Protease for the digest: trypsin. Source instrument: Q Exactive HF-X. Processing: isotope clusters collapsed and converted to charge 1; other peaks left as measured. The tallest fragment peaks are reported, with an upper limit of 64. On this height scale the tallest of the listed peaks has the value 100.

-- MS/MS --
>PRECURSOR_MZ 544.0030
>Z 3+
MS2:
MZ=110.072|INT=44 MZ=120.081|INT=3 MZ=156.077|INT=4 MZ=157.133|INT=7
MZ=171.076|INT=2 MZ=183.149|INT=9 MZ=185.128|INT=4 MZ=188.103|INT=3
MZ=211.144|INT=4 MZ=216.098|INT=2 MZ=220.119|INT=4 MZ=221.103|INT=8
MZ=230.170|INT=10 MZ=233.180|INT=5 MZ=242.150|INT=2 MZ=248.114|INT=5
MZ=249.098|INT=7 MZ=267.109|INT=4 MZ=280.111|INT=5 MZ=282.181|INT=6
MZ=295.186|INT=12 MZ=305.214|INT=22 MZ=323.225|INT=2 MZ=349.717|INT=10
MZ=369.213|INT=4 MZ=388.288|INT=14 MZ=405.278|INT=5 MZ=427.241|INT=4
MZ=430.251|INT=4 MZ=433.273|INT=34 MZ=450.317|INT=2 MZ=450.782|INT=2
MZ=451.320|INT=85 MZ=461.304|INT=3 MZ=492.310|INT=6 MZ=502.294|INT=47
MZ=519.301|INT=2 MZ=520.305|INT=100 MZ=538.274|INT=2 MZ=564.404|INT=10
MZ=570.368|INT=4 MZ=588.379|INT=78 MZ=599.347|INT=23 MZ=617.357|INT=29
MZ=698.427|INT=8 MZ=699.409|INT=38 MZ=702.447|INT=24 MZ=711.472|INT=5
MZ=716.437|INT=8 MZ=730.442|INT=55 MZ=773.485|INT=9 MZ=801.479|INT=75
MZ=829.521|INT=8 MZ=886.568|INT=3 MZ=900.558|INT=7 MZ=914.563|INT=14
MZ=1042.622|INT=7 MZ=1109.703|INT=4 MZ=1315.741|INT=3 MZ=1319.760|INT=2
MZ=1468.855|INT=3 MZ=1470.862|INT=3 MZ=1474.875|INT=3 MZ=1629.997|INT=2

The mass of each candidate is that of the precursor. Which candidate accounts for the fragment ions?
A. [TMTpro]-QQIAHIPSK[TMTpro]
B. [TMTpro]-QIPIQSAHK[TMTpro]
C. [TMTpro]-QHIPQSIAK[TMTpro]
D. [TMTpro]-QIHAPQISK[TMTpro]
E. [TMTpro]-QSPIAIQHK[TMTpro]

The peptide is [TMTpro]-QSPIAIQHK[TMTpro] (E).

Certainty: almost certain
Identified fragments: {"451.320": "y1", "588.379": "y2", "716.437": "y3", "829.521": "y4", "900.558": "y5", "450.782": "y5^2", "433.273": "b1", "520.305": "b2", "617.357": "b3", "730.442": "b4", "801.479": "b5", "914.563": "b6", "1042.622": "b7", "570.368": "y2-18", "698.427": "y3-18", "699.409": "y3-17", "502.294": "b2-18", "599.347": "b3-18", "405.278": "a1", "492.310": "a2", "702.447": "a4", "773.485": "a5", "886.568": "a6", "1629.997": "precursor", "157.133": "int(IA-28)", "183.149": "int(PI-28)", "185.128": "int(IA)", "211.144": "int(PI)", "242.150": "int(IQ)", "282.181": "int(PIA)", "369.213": "int(SPIA)", "110.072": "imm(H)", "305.214": "tag ion"}